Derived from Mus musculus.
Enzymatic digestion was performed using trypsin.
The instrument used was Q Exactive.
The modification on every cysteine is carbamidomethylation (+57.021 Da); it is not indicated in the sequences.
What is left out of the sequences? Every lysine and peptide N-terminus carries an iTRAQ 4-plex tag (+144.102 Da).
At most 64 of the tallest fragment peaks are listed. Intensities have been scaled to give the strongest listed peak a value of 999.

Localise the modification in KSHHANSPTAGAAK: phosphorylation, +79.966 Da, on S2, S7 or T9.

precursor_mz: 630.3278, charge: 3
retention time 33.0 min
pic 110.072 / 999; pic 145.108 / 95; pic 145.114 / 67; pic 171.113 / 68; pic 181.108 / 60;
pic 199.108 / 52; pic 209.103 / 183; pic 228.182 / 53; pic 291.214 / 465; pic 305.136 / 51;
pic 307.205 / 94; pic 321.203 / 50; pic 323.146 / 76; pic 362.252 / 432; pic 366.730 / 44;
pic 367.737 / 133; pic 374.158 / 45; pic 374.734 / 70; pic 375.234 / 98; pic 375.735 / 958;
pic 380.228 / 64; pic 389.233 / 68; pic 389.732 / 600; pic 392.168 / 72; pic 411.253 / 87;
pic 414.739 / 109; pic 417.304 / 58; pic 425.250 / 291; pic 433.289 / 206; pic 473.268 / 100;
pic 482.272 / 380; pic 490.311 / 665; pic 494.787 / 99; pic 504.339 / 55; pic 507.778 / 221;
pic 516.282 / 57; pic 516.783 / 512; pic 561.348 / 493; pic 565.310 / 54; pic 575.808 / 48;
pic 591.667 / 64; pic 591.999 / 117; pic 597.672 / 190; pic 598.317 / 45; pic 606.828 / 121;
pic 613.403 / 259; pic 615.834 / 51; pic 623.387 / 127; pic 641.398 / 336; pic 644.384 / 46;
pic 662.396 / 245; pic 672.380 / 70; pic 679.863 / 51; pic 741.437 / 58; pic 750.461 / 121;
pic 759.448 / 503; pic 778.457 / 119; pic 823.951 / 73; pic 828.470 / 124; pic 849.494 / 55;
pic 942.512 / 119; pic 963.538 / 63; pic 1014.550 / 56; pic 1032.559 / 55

Site assignment: S7 (KSHHANS(ph)PTAGAAK). The ions y7++ at 380.228, y6+ at 662.396 and y7+ at 759.448 fit S7 and not T9. S7 fits b4++ at 389.732, b6++ at 482.272 and b3+ at 641.398; the alternative, S2, fails to.

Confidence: 99%
Identified fragments: 110.07 immonium H, 145.11 intact tag, 171.11 int(PT-CO), 181.11 int(HA-CO), 199.11 int(PT), 209.10 int(HA), 291.21 y1+, 321.20 b3++, 323.15 int(HAN), 362.25 y2+, 380.23 y7++, 389.73 b4++, 414.74 y8-H3PO4++, 417.30 b1+, 425.25 b5++, 433.29 y3+, 473.27 b6-H2O++, 482.27 b6++, 490.31 y4+, 504.34 b2+, 516.78 b7-H3PO4++, 561.35 y5+, 565.31 b8-H3PO4++, 575.81 y11-H3PO4++, 597.67 precursor-H3PO4+++, 613.40 a3+, 615.83 b9-H3PO4++, 623.39 b3-H2O+, 641.40 b3+, 644.38 y6-H2O+, 662.40 y6+, 679.86 b11-H3PO4++, 741.44 y7-H2O+, 750.46 a4+, 759.45 y7+, 778.46 b4+, 828.47 y8-H3PO4+, 849.49 b5+, 942.51 y9-H3PO4+, 963.54 b6+, 1032.56 b7-H3PO4+